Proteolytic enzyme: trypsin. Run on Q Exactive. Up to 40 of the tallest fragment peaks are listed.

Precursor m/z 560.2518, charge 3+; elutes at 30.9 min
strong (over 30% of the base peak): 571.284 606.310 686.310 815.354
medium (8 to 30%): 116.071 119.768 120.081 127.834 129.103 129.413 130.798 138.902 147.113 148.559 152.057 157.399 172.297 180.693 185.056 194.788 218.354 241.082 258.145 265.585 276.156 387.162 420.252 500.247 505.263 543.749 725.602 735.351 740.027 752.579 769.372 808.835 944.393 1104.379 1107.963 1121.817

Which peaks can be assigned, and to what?
147.113 = y1, 276.156 = y2, 505.263 = y4, 606.310 = y5, 735.351 = y6, 387.162 = b3, 500.247 = b4, 571.284 = b5, 686.310 = b6, 815.354 = b7, 944.393 = b8, 129.103 = y1-H2O, 258.145 = y2-H2O

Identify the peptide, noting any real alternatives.
1. DRDIADEEETTQEK	0.99

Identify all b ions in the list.
b3, b4, b5, b6, b7 and b8.

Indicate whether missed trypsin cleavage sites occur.
1, C-terminal to R2.